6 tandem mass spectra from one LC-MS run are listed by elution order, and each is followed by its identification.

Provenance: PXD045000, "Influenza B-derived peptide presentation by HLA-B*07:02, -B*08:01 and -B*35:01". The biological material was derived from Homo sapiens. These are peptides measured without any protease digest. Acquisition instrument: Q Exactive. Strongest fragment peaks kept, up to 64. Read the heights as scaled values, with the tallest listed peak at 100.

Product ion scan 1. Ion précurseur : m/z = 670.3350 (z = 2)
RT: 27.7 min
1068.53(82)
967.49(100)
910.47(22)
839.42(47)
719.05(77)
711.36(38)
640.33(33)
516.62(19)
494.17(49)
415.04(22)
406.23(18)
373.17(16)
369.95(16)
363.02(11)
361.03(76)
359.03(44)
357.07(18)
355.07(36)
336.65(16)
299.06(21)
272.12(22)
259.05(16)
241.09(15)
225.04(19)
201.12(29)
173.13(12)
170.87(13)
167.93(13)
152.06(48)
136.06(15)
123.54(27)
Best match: GDVTGAQAYASTAK, probability 99%
Modifications: none
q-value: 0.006
Order not shown by the fragments: G1-V3, Y9-A10, S11-K14
Peak annotations: 201.12 -> y2-NH3, 272.12 -> b3, 373.17 -> b4, 406.23 -> y4, 640.33 -> y6, 711.36 -> y7, 839.42 -> y8, 910.47 -> y9, 967.49 -> y10, 1068.53 -> y11

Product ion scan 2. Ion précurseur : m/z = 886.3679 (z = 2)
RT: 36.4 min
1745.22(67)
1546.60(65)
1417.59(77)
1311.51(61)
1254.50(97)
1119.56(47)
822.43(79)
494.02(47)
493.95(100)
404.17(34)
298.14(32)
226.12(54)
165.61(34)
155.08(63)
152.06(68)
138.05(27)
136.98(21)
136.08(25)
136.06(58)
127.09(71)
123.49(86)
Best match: GPAEYDYGHTGYGPSGGS, probability 90%
Modifications: none
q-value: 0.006
Protein: Filaggrin-2 (FLG2, Q5D862)
Organism: Homo sapiens
Order not shown by the fragments: G1-P2, E4-Y5, D6-Y12, P14-S18
Peak annotations: 127.09 -> a2, 136.08 -> imm(Y), 155.08 -> b2, 226.12 -> b3, 298.14 -> internal-PAE, 404.17 -> y5, 1254.50 -> y13, 1311.51 -> b12, 1546.60 -> y15

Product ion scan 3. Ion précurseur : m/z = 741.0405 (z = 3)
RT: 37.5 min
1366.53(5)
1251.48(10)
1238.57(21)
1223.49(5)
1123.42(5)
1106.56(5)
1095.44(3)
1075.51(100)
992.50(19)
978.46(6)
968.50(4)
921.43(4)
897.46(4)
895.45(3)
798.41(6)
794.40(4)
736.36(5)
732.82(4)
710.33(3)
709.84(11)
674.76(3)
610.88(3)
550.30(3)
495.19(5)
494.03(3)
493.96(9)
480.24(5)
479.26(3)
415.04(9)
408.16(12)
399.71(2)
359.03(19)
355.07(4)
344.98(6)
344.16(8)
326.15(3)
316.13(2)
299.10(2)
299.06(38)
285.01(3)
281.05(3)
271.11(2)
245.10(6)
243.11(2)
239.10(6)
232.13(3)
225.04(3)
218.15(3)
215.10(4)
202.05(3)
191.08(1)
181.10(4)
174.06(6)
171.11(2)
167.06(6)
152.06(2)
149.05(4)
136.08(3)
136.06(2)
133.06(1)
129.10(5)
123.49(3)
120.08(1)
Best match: IGDAAKNQVAM(ox)NPTNTVFDAK, probability 90%
Modifications: oxidation on M11
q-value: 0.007
Protein: Heat shock cognate 71 kDa protein (HSPA8, P11142)
Organism: Homo sapiens
Order not shown by the fragments: I1-G2, K6-Q8, V9-M11, N15-V17, F18-D19, A20-K21
Peak annotations: 120.08 -> imm(F), 129.10 -> y1-H2O, 171.11 -> b2, 218.15 -> y2, 399.71 -> b8 2+, 480.24 -> y4, 794.40 -> y7, 798.41 -> b8, 895.45 -> y8, 897.46 -> y16 2+, 968.50 -> y18 2+, 992.50 -> y9, 1106.56 -> y10

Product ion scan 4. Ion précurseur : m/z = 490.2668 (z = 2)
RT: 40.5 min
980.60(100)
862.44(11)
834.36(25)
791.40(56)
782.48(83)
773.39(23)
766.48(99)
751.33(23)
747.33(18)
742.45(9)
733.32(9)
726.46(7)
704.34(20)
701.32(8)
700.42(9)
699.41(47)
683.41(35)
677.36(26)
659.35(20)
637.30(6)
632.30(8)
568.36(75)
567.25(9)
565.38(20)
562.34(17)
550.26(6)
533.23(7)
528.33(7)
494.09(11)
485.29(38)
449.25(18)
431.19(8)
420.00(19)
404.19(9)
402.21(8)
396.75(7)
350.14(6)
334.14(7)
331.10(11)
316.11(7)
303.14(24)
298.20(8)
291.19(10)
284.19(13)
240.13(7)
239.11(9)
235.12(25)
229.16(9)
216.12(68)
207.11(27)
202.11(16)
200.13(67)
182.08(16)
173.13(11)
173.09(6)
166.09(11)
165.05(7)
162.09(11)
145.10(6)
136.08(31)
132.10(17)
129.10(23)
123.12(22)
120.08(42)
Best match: HPTLLDNAV, probability 90%
Modifications: none
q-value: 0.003
Protein: Protein furry homolog-like (FRYL, O94915)
Organism: Homo sapiens
Order not shown by the fragments: H1-P2, T3-L4
Peak annotations: 216.12 -> b4-H2O 2+, 235.12 -> b2, 449.25 -> b4, 562.34 -> b5, 659.35 -> b6-H2O, 677.36 -> b6, 773.39 -> b7-H2O, 791.40 -> b7, 862.44 -> b8

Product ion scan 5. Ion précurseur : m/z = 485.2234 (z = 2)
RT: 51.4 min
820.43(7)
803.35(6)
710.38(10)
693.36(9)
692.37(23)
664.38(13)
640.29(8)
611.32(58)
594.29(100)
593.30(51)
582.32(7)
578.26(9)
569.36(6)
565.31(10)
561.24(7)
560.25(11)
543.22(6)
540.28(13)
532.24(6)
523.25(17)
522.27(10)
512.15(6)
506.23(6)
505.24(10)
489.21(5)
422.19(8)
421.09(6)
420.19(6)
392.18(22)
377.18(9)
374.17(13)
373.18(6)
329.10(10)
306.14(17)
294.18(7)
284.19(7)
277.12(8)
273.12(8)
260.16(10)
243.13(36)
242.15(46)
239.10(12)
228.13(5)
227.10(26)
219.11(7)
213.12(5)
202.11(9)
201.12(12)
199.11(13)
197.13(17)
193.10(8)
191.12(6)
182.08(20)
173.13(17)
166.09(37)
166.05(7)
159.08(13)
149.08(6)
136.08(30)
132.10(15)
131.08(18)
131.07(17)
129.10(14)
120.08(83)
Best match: SAFASNPEF, probability 95%
Modifications: none
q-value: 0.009
Protein: Talin-1 (TLN1, Q9Y490)
Organism: Homo sapiens
Order not shown by the fragments: S1-A2, P7-E8
Peak annotations: 131.08 -> a2, 159.08 -> b2, 166.09 -> y1, 277.12 -> y2-H2O, 306.14 -> b3, 374.17 -> y3-H2O, 377.18 -> b4, 392.18 -> y3, 506.23 -> y4, 560.25 -> b6-H2O, 561.24 -> b6-NH3, 578.26 -> b6

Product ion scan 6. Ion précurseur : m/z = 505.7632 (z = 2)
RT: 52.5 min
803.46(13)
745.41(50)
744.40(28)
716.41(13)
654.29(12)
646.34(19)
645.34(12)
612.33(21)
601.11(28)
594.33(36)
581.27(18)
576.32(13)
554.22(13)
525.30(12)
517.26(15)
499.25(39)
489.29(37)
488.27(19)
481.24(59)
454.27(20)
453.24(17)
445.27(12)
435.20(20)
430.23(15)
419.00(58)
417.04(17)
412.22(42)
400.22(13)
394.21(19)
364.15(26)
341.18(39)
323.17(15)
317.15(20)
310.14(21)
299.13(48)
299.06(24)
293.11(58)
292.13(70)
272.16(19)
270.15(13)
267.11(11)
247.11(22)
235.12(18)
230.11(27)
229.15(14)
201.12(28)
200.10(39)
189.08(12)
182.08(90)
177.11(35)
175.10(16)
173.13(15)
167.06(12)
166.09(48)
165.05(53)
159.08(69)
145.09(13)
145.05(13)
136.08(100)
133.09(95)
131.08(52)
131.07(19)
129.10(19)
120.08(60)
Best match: SAASISLAQY, probability 99%
Modifications: none
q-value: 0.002
Order not shown by the fragments: S1-A2, L7-A8
Peak annotations: 131.08 -> a2, 136.08 -> imm(Y), 159.08 -> b2, 182.08 -> y1, 230.11 -> b3, 272.16 -> internal-ASI, 292.13 -> y2-H2O, 293.11 -> y2-NH3, 299.13 -> b4-H2O, 310.14 -> y2, 317.15 -> b4, 364.15 -> y3-NH3, 400.22 -> internal-SLAQ, 412.22 -> b5-H2O, 430.23 -> b5, 499.25 -> b6-H2O, 517.26 -> b6, 612.33 -> b7-H2O